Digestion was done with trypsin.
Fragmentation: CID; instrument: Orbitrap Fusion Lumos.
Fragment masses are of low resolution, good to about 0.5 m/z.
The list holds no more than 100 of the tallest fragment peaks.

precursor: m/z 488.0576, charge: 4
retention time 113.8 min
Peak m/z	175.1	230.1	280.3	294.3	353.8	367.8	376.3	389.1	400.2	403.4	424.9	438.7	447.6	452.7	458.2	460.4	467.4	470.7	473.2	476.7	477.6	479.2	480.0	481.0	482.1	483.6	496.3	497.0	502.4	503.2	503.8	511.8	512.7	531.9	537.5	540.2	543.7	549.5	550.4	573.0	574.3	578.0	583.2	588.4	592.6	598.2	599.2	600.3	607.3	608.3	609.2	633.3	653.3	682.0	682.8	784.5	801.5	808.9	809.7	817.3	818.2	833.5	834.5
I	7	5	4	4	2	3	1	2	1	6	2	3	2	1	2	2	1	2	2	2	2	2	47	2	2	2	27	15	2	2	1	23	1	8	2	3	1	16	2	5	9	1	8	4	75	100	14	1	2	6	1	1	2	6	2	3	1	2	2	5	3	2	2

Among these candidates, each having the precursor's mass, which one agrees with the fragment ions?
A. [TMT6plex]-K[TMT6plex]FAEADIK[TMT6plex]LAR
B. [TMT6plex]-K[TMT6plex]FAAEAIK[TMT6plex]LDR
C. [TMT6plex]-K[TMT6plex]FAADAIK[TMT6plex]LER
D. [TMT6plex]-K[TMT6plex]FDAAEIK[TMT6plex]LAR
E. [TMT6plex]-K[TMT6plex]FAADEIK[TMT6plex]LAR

Which one? C, [TMT6plex]-K[TMT6plex]FAADAIK[TMT6plex]LER.

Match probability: 99%
What each peak is:
175.1  y(1)
294.3  b(1)^2
367.8  b(2)^2
403.4  b(3)^2
480.0  y(6)^2
496.3  b(5)^2
511.8  b(8)^3
531.9  b(6)^2
549.5  b(9)^3
573.0  y(8)^2
588.4  b(7)^2
592.6  b(10)^3
608.3  y(9)^2
682.0  y(10)^2